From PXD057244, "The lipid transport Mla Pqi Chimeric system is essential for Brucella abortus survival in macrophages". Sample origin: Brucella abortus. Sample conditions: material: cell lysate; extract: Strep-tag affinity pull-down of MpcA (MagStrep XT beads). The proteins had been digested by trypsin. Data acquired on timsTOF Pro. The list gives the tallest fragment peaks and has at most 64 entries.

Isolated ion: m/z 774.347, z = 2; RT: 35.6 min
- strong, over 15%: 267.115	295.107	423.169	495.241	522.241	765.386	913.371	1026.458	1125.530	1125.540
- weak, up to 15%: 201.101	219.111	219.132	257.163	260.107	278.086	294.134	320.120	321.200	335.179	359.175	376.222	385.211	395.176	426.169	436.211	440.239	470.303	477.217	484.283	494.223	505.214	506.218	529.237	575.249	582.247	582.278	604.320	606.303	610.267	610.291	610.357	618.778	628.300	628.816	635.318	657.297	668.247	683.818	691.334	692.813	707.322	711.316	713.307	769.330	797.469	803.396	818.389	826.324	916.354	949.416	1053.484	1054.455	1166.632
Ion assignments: y4 (582.278), y5 +E (711.316), y6 +D (826.324), y7 +S (913.371), y8 +L (1026.458), y9 +V (1125.530), y11++ +MQ (692.813), b2 +YM (295.107), b3 +Q (423.169), b4 +V (522.241), b5 +L (635.318), y2-H2O (257.163), y10-NH3++ (618.778), y11-H2O++ (683.818), b4-NH3 (505.214), b8-NH3 (949.416), a2 (267.115), a3 (395.176), MQ internal (260.107), MQV internal (359.175)
Putative IDs:
  YMQVLSDEFC[Carbamidomethyl]QK (99%)
Mods: carbamidomethylation on C10
Formula: C67H102N16O22S2
Explained intensity: 56%
Protein: Formyltetrahydrofolate deformylase (purU, Q579C8)
Precursor neutral mass: 1546.679 Da